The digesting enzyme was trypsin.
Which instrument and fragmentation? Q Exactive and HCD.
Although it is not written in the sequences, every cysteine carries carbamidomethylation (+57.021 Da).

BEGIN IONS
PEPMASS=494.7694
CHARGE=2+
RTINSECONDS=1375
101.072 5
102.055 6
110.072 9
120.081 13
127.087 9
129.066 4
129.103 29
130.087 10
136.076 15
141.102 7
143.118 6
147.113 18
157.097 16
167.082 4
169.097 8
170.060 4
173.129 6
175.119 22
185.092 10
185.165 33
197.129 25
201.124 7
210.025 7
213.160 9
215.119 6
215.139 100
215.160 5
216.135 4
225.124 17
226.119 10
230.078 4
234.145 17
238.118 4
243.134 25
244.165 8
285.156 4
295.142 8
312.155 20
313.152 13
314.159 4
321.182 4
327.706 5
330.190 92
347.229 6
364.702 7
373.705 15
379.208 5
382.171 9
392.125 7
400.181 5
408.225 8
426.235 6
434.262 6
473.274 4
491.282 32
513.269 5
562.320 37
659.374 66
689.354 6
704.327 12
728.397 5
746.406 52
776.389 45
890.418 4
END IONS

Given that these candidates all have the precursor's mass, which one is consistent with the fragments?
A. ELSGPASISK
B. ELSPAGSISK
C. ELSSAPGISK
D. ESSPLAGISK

Best fit: B

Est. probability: 99%
Peaks accounted for: y1 at 147.113 | y2 at 234.145 | y3 at 347.229 | y4 at 434.262 | y5 at 491.282 | y6 at 562.320 | y7 at 659.374 | y7²⁺ at 330.190 | y8 at 746.406 | y8²⁺ at 373.705 | b2 at 243.134 | y1-H2O at 129.103 | y1-NH3 at 130.087 | y2-H2O at 216.135 | y5-H2O at 473.274 | y7-H2O²⁺ at 321.182 | y8-H2O at 728.397 | y8-H2O²⁺ at 364.702 | b2-H2O at 225.124 | b3-H2O at 312.155 | a1 at 102.055 | a2 at 215.139 | internal AG-CO at 101.072 | internal AG at 129.066 | internal PA-CO at 141.102 | internal SP-CO at 157.097 | internal SP-H2O at 167.082 | internal PA at 169.097 | internal LS-CO at 173.129 | internal SP at 185.092 | internal LS at 201.124 | internal PAG at 226.119 | internal SPAG at 313.152 | internal PAGSI at 426.235 | internal PAGSIS at 513.269